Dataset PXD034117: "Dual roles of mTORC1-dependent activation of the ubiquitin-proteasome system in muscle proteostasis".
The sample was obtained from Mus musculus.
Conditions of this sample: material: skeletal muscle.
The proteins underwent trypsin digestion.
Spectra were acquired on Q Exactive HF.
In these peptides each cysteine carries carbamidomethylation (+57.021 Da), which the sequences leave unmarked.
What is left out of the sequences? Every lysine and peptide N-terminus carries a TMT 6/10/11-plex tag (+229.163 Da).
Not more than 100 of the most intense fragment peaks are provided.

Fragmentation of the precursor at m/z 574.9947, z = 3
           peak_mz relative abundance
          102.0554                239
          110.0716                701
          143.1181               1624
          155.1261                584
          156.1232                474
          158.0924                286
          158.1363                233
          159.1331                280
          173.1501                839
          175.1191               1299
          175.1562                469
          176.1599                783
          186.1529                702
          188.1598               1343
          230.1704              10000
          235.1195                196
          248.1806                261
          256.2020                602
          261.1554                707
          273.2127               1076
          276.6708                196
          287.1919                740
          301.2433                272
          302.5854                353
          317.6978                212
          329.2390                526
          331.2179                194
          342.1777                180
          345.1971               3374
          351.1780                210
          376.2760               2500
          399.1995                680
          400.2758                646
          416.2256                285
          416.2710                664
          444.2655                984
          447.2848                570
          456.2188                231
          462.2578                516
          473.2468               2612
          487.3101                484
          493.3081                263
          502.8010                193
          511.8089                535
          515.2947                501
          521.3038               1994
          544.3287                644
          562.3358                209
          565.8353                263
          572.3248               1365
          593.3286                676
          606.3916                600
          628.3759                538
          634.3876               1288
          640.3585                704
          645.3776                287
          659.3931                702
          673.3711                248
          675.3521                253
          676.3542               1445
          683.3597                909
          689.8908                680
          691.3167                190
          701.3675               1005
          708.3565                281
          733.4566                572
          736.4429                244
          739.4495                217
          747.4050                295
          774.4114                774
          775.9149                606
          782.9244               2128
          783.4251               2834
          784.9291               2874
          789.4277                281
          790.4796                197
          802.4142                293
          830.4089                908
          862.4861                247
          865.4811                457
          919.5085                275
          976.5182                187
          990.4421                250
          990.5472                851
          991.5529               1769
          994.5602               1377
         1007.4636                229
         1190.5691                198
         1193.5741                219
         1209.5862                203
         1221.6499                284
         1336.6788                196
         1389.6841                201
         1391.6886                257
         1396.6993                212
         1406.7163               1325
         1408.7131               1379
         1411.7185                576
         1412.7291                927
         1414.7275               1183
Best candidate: DVQEECKK
Match confidence: very strong, 99%
Not ruled out: none
Mods: only the fixed ones
Formula: C65[13C]12H130N15[15N]3O23S
Calculated mass: 1721.9591 Da
Share of listed intensity explained: 33%
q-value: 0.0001
Protein match: Oxaloacetate tautomerase FAHD1, mitochondrial (Fahd1, Q8R0F8)
Protein positions: 104-111
Neutral mass: 1721.962 Da
Stretches of unproven order: none
Peak identities:
- imm(E), 102.0554
- cleaved tag, 230.1704
- b(1), 345.1971
- y(1), 376.2760
- a(2), 416.2710
- b(2), 444.2655
- y(3)++, 447.2848
- y(4)-H2O++, 502.8010
- y(4)++, 511.8089
- a(3), 544.3287
- b(3), 572.3248
- y(6)++, 640.3585
- a(4), 673.3711
- b(4)-H2O, 683.3597
- y(7)++, 689.8908
- b(4), 701.3675
- a(5), 802.4142
- b(5), 830.4089
- b(6), 990.4421